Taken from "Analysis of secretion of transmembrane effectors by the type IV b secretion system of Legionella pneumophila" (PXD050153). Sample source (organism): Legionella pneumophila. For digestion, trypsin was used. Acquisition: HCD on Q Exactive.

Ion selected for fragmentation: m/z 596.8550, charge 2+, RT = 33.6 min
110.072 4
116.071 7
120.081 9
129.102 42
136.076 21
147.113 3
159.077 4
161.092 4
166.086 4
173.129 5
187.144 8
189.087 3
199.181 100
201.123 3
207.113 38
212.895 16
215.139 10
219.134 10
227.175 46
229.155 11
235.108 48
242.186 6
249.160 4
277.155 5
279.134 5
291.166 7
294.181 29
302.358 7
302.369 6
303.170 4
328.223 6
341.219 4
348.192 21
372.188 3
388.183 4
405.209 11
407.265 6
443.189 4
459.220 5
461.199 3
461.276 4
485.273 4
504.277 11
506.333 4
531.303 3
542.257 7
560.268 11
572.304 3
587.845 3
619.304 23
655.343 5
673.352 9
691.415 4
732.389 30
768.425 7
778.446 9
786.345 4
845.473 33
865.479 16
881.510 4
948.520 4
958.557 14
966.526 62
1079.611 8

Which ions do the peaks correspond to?
y1 166.086; y2 294.181; y3 407.265; y4 506.333; y6 691.415; y7 778.446; y8 865.479; y9 966.526; y10 1079.611; b2 227.175; b3 328.223; y2-NH3 277.155; y9-H2O 948.520; y10-H2O++ 531.303; b8-H2O 768.425; b9-H2O 881.510; a2 199.181; parent-H2O++ 587.845; TS-CO internal 161.092; LT-CO internal 187.144; TS internal 189.087; LT internal 215.139; IK internal 242.186; QVI internal 341.219; SGQV internal 372.188; imm F 120.081

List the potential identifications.
ILTSSGQVIKF
Reliability: 90%
Lower-ranked matches: none in contention

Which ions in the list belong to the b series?
b2 and b3.

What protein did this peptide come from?
IcmG protein (icmG, Q6QG00), residues 254 to 264 (not unique: other genes encoding it, 3).

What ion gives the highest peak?
For m/z 199.181, the assignment is a2: the first 2 residues (IL), charge 1+, minus CO.